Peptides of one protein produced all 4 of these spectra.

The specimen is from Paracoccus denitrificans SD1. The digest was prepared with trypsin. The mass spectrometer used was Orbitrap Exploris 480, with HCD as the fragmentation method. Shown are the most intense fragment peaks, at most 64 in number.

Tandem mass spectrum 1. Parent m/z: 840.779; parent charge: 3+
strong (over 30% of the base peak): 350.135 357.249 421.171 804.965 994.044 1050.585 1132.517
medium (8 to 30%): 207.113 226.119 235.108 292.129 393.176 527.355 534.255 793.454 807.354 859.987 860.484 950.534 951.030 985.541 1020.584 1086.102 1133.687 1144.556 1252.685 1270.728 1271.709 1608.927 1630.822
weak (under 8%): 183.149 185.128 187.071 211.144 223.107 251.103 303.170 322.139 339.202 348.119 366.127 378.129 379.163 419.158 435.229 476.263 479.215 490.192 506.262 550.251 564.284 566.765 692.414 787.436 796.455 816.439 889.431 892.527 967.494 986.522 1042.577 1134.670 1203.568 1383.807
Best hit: ADYAISYQPQLHLQVHEGLPLK 99%
Interpreted peaks: internal-LP-CO at 183.149; internal-AI at 185.128; b2 at 187.071; internal-YA-CO at 207.113; internal-LP at 211.144; internal-SY-CO at 223.107; internal-QP at 226.119; internal-YA at 235.108; internal-SY at 251.103; internal-YQ at 292.129; a3 at 322.139; internal-PQL at 339.202; b3 at 350.135; y3 at 357.249; internal-SYQ at 379.163; a4 at 393.176; b4 at 421.171; internal-PQLH at 476.263; a5 at 506.262; y5 at 527.355; b5 at 534.255; y12++ at 692.414; y7 at 793.454; y14-NH3++ at 796.455; y14++ at 804.965; y15-H2O++ at 859.987; y15-NH3++ at 860.484; y8 at 892.527; y16++ at 950.534; y16++ isotope at 951.030; y17++ at 994.044; y9 at 1020.584; y18++ at 1050.585; y19++ at 1086.102; y11 at 1270.728; y12 at 1383.807; y14 at 1608.927

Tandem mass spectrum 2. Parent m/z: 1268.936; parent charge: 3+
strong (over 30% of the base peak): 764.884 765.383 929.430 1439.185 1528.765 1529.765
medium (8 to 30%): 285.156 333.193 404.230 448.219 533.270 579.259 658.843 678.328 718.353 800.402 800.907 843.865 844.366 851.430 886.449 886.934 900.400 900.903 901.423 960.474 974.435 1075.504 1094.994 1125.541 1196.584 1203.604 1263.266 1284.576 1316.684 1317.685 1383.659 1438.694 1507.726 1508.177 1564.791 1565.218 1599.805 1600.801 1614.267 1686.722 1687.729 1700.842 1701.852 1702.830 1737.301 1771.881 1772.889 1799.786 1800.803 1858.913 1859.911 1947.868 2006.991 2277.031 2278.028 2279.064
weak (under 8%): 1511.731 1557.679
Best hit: GVQYMVNHPEESWELFSATAPDLKDELNAEAWK 99%
Interpreted peaks: b3 at 285.156; y2 at 333.193; y3 at 404.230; b4 at 448.219; y4 at 533.270; b5 at 579.259; y11++ at 658.843; b6 at 678.328; y6 at 718.353; y13++ at 764.884; y13++ isotope at 765.383; y14++ at 800.402; y14++ isotope at 800.907; b14++ at 843.865; b14++ isotope at 844.366; y16++ at 886.449; b15++ at 900.400; b8 at 929.430; y8 at 960.474; y9 at 1075.504; b19-NH3++ at 1094.994; y10 at 1203.604; prec-NH3+++ at 1263.266; b11 at 1284.576; y11 at 1316.684; y11 isotope at 1317.685; y25++ at 1438.694; y13-NH3 at 1511.731; y13 at 1528.765; y13 isotope at 1529.765; b13 at 1557.679; y14 at 1599.805; y14 isotope at 1600.801; b14 at 1686.722; b14 isotope at 1687.729; y15 at 1700.842; y15 isotope at 1701.852; y16 at 1771.881; y16 isotope at 1772.889; b15 at 1799.786; b15 isotope at 1800.803; y17 at 1858.913; y17 isotope at 1859.911; b20 at 2277.031; b20 isotope at 2278.028

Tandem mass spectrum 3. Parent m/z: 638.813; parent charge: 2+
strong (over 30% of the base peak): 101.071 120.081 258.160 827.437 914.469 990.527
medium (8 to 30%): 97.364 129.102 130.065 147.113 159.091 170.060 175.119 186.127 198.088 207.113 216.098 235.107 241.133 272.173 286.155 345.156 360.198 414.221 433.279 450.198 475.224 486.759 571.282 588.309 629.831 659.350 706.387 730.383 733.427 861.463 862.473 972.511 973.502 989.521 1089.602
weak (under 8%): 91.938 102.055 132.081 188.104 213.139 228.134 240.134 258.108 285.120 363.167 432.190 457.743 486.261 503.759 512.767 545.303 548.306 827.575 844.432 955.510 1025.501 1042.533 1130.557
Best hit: FSQSPAALDQGR 90%
Interpreted peaks: Q immonium at 101.071; F immonium at 120.081; y1 at 175.119; a2 at 207.113; b2 at 235.107; internal-PAA at 240.134; b3-H2O at 345.156; y3 at 360.198; b3 at 363.167; y8++ at 414.221; b4-H2O at 432.190; b4 at 450.198; y4 at 475.224; y10-H2O++ at 512.767; y5-NH3 at 571.282; y5 at 588.309; y6 at 659.350; y7 at 730.383; y8 at 827.437; y9 at 914.469; y10-NH3 at 1025.501; y10 at 1042.533
Further peaks fit a co-eluting peptide: WVQEALDTGKK/2 at m/z 637.84, with y1 at 147.113; b2 at 286.155; y4 at 433.279; y5 at 548.306; y8 at 861.463; y9 at 989.521

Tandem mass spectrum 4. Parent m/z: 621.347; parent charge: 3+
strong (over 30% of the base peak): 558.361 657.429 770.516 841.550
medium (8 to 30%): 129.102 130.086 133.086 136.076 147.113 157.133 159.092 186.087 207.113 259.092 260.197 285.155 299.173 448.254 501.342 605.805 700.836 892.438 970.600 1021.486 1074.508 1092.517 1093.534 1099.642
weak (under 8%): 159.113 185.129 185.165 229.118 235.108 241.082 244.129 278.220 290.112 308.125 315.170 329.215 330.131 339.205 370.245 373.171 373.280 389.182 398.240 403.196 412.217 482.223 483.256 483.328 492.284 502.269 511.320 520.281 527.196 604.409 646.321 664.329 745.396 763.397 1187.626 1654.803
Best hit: IGYSVSGVEEALVGQILK 99%
Interpreted peaks: y1-H2O at 129.102; y1-NH3 at 130.086; Y immonium at 136.076; y1 at 147.113; internal-AL-CO at 157.133; internal-AL at 185.129; internal-GQ at 186.087; internal-VE at 229.118; internal-EE-H2O at 241.082; internal-VSG at 244.129; internal-EE at 259.092; y2 at 260.197; internal-VGQ at 285.155; internal-GYS-H2O at 290.112; internal-GQI at 299.173; internal-GYS at 308.125; y6++ at 329.215; internal-EEA at 330.131; internal-SGVE at 373.171; y3 at 373.280; internal-LVGQ at 398.240; b4-H2O at 403.196; y4-H2O at 483.328; a5 at 492.284; y4 at 501.342; b5-H2O at 502.269; b5 at 520.281; y5 at 558.361; b7-H2O at 646.321; y6 at 657.429; b7 at 664.329; b8-H2O at 745.396; b8 at 763.397; y7 at 770.516; y8 at 841.550; b9 at 892.438; y9 at 970.600; b10 at 1021.486; b11-H2O at 1074.508; b11 at 1092.517; y10 at 1099.642

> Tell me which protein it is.
NlpA lipoprotein (Pden_0036, A1AY09).

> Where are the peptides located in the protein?
ADYAISYQPQLHLQVHEGLPLK (74-95), IGYSVSGVEEALVGQILK (127-144), GVQYMVNHPEESWELFSATAPDLKDELNAEAWK (233-265), FSQSPAALDQGR (271-282).

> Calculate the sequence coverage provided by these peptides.
They account for 85 of the protein's 323 residues (26%).